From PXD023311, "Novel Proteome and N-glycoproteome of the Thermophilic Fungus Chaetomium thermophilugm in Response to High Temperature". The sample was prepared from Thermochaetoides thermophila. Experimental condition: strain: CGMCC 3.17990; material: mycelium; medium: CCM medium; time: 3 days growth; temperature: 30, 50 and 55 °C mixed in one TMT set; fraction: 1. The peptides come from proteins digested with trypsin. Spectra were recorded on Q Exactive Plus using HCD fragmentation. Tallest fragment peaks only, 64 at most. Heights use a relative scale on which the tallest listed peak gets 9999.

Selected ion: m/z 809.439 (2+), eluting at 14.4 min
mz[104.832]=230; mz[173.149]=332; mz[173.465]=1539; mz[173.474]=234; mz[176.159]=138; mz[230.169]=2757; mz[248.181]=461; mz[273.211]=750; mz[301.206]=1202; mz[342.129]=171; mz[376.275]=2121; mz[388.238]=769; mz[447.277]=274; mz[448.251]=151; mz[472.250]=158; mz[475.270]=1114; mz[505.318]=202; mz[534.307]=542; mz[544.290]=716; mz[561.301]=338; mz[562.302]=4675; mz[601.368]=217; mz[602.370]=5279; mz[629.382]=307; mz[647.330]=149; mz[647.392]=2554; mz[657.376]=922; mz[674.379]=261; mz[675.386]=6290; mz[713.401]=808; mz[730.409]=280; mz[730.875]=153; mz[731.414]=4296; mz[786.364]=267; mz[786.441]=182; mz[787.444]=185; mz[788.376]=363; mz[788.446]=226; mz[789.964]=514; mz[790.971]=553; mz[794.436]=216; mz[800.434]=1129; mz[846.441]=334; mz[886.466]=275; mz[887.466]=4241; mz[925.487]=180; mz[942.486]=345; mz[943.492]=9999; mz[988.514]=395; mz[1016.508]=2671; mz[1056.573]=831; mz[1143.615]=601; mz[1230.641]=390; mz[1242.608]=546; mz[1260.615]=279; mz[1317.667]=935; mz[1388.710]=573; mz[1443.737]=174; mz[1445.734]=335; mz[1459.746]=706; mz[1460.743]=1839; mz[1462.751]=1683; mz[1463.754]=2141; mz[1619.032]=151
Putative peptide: (tmt)-ASSSIPDEPEK(tmt)
Reliability: 0.99
Modifications: a TMT 6/10/11-plex tag on the N-terminus and a TMT 6/10/11-plex tag on K11 | Molecular formula: C64[13C]8H118N14[15N]2O25 | Calculated mass: 1616.8663 Da | Bond coverage: 10 of 10 | Source protein: MIF4G domain-containing protein (CTHT_0071550, G0SFP0) | Location: 916-926 | Species: Chaetomium thermophilum | Residues the ladder does not order: none
Marked peaks: 943.492 -> y(6), 675.386 -> b(5), 602.370 -> y(3), 562.302 -> b(4), 731.414 -> y(4), 887.466 -> b(7), 230.169 -> tag ion, 1016.508 -> b(8), 647.392 -> a(5), 376.275 -> y(1), 301.206 -> b(1), 800.434 -> precursor-H2O++, 475.270 -> b(3), 1317.667 -> y(10), 657.376 -> b(5)-H2O, 1056.573 -> y(7), 713.401 -> y(4)-H2O, 388.238 -> b(2), 273.211 -> a(1), 544.290 -> b(4)-H2O, 1143.615 -> y(8), 1242.608 -> b(10), 534.307 -> a(4), 988.514 -> a(8), 1230.641 -> y(9), 846.441 -> y(5), 447.277 -> a(3), 505.318 -> y(2), 925.487 -> y(6)-H2O, 342.129 -> internal PDE, 472.250 -> y(6)++